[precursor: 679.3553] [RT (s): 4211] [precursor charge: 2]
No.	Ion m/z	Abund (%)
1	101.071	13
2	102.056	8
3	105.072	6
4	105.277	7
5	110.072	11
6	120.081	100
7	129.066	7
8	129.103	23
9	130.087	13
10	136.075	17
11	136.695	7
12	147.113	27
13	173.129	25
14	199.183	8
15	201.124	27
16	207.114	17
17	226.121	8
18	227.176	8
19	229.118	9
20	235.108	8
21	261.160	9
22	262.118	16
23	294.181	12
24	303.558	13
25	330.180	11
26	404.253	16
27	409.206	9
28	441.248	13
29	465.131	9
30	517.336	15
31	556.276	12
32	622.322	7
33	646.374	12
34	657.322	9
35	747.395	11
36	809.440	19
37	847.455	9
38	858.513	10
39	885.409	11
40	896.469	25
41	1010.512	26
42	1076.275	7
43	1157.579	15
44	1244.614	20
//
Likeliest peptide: ISFNSYELGSLK
Reliability: near certain, 99%
Modifications: none | Calculated mass: 1356.6925 Da | Precursor mass error: +2.6 ppm | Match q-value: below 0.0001 | Source protein: Protein kinase C delta type (PRKCD, A0A3Q1MRR6) | Residues whose order the peaks leave open: G9-L11
Fragment ions:
immonium E	102.056
immonium F	120.081
y1-18	129.103
y1-17	130.087
immonium Y	136.075
y1	147.113
a2	173.129
b2	201.124
SF-28 internal	207.114
SF internal	235.108
FN internal	262.118
b3-18	330.180
y4	404.253
y5	517.336
y6	646.374
y7	809.440
y8	896.469
y9	1010.512
y10	1157.579
y11	1244.614

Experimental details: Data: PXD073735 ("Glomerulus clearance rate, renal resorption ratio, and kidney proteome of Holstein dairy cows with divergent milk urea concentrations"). Taxonomy: Bos taurus. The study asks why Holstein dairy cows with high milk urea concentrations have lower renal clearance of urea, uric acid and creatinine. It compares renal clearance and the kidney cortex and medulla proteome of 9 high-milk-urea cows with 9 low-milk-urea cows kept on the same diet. Sample conditions: strain: German Holstein; material: kidney cortex and medulla; medium: total mixed ration, 15% crude protein. The proteins underwent trypsin digestion. Acquisition instrument: Q Exactive HF.